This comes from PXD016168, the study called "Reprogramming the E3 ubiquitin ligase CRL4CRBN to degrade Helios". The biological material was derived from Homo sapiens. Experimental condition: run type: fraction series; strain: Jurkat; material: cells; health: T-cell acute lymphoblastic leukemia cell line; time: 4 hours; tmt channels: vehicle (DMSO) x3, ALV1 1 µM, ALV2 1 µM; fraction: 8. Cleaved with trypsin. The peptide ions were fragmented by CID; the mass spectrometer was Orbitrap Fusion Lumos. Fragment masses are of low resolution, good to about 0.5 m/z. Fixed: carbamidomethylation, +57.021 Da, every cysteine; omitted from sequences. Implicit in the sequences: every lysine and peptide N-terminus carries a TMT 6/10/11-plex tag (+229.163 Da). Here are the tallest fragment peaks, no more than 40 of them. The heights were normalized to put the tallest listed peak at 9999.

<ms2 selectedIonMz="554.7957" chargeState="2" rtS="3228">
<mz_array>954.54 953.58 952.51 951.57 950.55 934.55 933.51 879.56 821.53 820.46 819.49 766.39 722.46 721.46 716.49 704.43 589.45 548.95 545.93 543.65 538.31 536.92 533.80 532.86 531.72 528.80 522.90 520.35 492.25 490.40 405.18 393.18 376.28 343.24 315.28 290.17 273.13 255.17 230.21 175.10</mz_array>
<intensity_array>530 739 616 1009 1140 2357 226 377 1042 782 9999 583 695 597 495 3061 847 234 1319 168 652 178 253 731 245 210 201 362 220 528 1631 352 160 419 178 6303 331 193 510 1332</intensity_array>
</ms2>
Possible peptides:
  YEISPDR - 0.40
  VYETPDR - 0.40
Peak labels (best match): y1+ 175.10, y2+ 290.17, y6+ 716.49, b1+ 393.18, b4+ 722.46, b5+ 819.49, b6+ 934.55, y2-NH3+ 273.13, b4-H2O+ 704.43, precursor-H2O++ 545.93, b5+ isotope 820.46